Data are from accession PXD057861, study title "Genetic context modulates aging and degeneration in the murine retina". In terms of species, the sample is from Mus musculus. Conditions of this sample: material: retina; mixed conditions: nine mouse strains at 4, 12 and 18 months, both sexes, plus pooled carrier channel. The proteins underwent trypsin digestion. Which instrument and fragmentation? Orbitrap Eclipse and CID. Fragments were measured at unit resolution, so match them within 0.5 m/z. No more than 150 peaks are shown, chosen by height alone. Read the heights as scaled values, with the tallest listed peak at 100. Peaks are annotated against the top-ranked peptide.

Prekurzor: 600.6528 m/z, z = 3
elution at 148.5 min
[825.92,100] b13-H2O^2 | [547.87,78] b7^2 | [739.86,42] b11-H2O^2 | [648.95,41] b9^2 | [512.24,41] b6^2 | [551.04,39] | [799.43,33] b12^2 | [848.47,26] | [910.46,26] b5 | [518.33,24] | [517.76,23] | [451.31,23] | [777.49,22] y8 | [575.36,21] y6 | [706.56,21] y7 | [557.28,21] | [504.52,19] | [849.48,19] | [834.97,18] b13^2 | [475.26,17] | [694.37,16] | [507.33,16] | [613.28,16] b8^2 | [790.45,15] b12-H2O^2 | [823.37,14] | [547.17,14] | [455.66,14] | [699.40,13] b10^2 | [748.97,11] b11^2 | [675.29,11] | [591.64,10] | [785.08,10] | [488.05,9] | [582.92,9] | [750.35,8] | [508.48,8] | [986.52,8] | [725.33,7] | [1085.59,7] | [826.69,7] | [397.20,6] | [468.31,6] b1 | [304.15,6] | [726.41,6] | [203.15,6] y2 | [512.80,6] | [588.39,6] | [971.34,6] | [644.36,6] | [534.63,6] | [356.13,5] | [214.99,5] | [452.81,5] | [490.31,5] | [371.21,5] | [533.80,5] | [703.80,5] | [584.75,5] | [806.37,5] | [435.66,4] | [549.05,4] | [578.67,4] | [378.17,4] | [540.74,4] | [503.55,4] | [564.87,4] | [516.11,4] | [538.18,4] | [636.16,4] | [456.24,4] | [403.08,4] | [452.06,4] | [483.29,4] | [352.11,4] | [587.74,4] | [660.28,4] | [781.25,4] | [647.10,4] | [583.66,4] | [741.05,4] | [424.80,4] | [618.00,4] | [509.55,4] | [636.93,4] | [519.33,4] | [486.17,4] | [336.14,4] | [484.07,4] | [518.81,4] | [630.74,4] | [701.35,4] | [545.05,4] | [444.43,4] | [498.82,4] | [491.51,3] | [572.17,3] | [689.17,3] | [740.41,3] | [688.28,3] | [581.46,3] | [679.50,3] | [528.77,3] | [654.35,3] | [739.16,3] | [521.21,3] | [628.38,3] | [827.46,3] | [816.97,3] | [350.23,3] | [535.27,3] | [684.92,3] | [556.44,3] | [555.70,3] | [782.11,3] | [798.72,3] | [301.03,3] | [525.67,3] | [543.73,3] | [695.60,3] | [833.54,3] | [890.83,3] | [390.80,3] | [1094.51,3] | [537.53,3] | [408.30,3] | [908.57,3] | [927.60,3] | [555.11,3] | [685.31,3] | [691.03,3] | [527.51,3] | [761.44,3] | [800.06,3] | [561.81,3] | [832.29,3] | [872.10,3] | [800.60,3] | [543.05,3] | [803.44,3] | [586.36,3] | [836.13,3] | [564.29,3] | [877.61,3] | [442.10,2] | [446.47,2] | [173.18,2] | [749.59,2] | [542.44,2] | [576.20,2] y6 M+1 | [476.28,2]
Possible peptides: {"[+304.2071]-YSPEEIAMATVTAL": 0.90}
Mods: a TMTpro tag on the N-terminus
Chemical formula: C74[13C]7H131N15[15N]2O26S
Cleavages seen: 10 of 13
Protein's organism: Mus musculus
Measured neutral mass: 1798.937 Da
Cleavage: one end was not made by the enzyme
Residues whose order the peaks leave open: S2-E5